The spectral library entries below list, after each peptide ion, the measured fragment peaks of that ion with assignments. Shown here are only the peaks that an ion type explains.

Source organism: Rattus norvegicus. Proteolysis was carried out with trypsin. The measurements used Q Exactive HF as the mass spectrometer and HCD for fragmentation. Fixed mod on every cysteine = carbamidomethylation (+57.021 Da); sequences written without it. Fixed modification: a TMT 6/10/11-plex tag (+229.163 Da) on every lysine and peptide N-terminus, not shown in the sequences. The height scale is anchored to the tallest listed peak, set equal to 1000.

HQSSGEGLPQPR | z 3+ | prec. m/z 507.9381
(912.439 232) = b7
(855.415 103) = b6
(853.460 133) = y8
(667.391 218) = y6
(497.284 1000) = y4
(495.289 115) = b2
(456.726 177) = b7 2+
(367.229 348) = b1
(354.685 98) = b5-H2O 2+
(291.664 128) = b3 2+
(272.172 197) = y2
(255.146 134) = y2-NH3
(249.146 170) = y4 2+
(248.149 108) = b2 2+
(244.093 103) = internal-GEG
(230.171 390) = whole tag
(226.120 125) = internal-PQ
(175.119 851) = y1
(158.092 208) = y1-NH3
(112.087 141) = imm(R-NH3)
(110.072 200) = imm(H)
(101.071 113) = imm(Q)
ID confidence: confident, 99%

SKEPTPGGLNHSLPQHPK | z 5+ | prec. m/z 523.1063
(720.421 217) = b10 2+
(668.045 138) = b15 3+
(606.854 216) = b8 2+
(593.005 119) = b13 3+
(555.311 141) = b12 3+
(501.310 166) = b5 2+
(473.329 775) = y2
(402.255 105) = b3 2+
(376.276 543) = y1
(237.168 256) = y2 2+
(230.171 271) = whole tag
(110.072 1000) = imm(H)
ID confidence: confident, 99%